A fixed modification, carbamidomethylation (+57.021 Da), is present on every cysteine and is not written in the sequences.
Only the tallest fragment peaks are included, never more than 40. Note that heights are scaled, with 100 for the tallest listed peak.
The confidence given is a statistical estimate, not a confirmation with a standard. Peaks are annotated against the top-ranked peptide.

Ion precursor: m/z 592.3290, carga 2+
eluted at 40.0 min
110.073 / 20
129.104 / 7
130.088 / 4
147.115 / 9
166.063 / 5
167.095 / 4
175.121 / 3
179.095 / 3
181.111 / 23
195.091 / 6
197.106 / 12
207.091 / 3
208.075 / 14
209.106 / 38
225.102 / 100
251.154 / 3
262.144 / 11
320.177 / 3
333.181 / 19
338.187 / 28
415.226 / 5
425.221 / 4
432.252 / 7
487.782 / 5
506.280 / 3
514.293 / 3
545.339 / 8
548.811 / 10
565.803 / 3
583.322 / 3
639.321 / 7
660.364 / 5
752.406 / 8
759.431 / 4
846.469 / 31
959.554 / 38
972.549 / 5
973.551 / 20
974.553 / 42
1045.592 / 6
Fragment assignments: 110.073 [H immonium]; 129.104 [y1-H2O]; 130.088 [y1-NH3]; 147.115 [y1]; 197.106 [a2]; 207.091 [b2-H2O]; 225.102 [b2]; 251.154 [int(HL)]; 262.144 [y2]; 320.177 [b3-H2O]; 333.181 [y3]; 338.187 [b3]; 415.226 [y4-NH3]; 425.221 [b4]; 432.252 [y4]; 506.280 [b5-H2O]; 545.339 [y5]; 548.811 [y10^2+]; 583.322 [prec-H2O^2+]; 639.321 [b6]; 660.364 [y6]; 752.406 [b7]; 759.431 [y7]; 846.469 [y8]; 959.554 [y9]
Proposed peptide: SHLSVDLVADK
Confidence: 99%
Chemical formula: C51H86N14O18; Calculated monoisotopic mass: 1182.6245 Da; Explained intensity: 66%; Backbone bonds with an ion: 10 of 10; Source protein: Uncharacterized protein (BTBSAS_40023, A0A1D2LM33); Position in protein: 185-195; Protein's organism: Brochothrix thermosphacta; Measured neutral mass: 1182.643 Da; Residues the ladder does not order: none

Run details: Recorded for this sample: material: bacterial cells; medium: meat simulation medium; time: exponential growth phase. The peptides result from digestion with trypsin. Instrument: Q Exactive HF-X, HCD.